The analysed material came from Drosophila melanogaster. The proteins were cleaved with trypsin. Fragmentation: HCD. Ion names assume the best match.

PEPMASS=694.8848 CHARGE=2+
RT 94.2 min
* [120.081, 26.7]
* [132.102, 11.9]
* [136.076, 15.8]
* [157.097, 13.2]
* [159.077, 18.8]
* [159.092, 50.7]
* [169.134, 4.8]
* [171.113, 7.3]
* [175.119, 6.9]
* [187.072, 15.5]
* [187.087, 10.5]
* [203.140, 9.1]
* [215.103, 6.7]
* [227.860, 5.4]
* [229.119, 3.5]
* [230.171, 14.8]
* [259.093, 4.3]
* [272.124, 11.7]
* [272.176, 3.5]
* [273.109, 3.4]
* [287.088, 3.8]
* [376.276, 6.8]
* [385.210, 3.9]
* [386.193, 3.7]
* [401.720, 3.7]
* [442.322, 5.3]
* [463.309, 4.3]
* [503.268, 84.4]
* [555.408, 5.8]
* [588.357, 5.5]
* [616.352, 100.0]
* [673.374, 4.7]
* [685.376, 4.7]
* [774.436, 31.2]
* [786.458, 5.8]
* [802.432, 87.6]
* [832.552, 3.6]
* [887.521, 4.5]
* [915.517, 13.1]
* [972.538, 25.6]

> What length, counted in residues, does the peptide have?
It contains 11 residues.

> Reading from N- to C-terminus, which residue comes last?
Leucine or isoleucine, L/I.

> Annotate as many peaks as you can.
132.102 (y1), 203.140 (y2), 503.268 (b3), 616.352 (b4), 802.432 (b5), 915.517 (b6), 972.538 (b7), 588.357 (a4), 774.436 (a5), 887.521 (a6), 157.097 (internal GV), 159.077 (internal DA-CO), 171.113 (internal LG), 187.072 (internal DA), 215.103 (internal VD), 229.119 (internal DL), 272.124 (internal GVD), 385.210 (internal LGVD), 159.092 (Imm-W), 230.171 (tag ion)

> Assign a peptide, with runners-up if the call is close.
[TMT6plex]-GTDLWLGVDAL
Estimated probability: 0.99

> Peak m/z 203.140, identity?
The signal at m/z 203.140 is annotated y2: the last 2 residues (AL), charge 1+.